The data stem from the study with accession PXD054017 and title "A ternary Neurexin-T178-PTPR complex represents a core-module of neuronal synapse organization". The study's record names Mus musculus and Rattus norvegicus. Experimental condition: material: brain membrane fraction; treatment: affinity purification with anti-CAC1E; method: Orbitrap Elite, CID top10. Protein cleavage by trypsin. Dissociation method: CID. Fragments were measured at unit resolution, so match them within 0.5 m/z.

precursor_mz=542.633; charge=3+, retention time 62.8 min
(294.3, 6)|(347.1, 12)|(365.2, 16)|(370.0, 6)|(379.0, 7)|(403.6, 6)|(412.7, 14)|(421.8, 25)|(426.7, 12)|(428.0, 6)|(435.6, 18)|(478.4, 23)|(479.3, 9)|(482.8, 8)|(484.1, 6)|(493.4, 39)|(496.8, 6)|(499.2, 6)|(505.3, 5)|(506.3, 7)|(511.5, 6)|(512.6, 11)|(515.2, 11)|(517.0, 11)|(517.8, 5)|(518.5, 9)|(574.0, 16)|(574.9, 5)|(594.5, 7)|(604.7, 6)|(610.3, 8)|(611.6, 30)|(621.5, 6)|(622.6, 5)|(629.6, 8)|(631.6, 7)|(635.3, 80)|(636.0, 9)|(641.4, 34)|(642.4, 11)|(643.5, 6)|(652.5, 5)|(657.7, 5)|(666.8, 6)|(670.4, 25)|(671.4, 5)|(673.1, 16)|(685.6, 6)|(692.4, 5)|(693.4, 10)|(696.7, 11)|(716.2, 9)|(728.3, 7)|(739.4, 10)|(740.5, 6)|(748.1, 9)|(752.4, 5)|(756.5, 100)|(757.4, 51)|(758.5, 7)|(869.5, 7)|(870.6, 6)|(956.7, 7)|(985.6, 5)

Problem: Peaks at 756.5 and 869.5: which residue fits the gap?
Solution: Difference 113.0, in line with leucine or isoleucine (L/I) (residue mass 113.1).

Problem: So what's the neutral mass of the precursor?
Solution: 1624.877 Da, obtained as 3 × (m/z − 1.00728).

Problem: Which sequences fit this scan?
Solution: LGKELESLDYLAFK
Confidence: 0.99
Other candidates: none found

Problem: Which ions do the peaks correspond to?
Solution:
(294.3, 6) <y2>|(347.1, 12) <?>|(365.2, 16) <y3>|(370.0, 6) <?>|(379.0, 7) <?>|(403.6, 6) <?>|(412.7, 14) <?>|(421.8, 25) <?>|(426.7, 12) <?>|(428.0, 6) <?>|(435.6, 18) <y7++ or b8++>|(478.4, 23) <y4>|(479.3, 9) <y4 isotope>|(482.8, 8) <?>|(484.1, 6) <?>|(493.4, 39) <b9++>|(496.8, 6) <?>|(499.2, 6) <?>|(505.3, 5) <?>|(506.3, 7) <?>|(511.5, 6) <?>|(512.6, 11) <?>|(515.2, 11) <?>|(517.0, 11) <?>|(517.8, 5) <?>|(518.5, 9) <?>|(574.0, 16) <?>|(574.9, 5) <?>|(594.5, 7) <?>|(604.7, 6) <?>|(610.3, 8) <?>|(611.6, 30) <?>|(621.5, 6) <?>|(622.6, 5) <?>|(629.6, 8) <?>|(631.6, 7) <?>|(635.3, 80) <?>|(636.0, 9) <?>|(641.4, 34) <y5>|(642.4, 11) <?>|(643.5, 6) <?>|(652.5, 5) <b6-H2O>|(657.7, 5) <?>|(666.8, 6) <b12++>|(670.4, 25) <b6>|(671.4, 5) <b6 isotope>|(673.1, 16) <?>|(685.6, 6) <?>|(692.4, 5) <?>|(693.4, 10) <?>|(696.7, 11) <?>|(716.2, 9) <?>|(728.3, 7) <y12++>|(739.4, 10) <y6-NH3 or b7-H2O>|(740.5, 6) <?>|(748.1, 9) <y13-H2O++>|(752.4, 5) <?>|(756.5, 100) <y6>|(757.4, 51) <?>|(758.5, 7) <?>|(869.5, 7) <y7>|(870.6, 6) <?>|(956.7, 7) <?>|(985.6, 5) <b9>

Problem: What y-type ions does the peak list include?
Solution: y2, y3, y4, y5, y6, y7 and y12.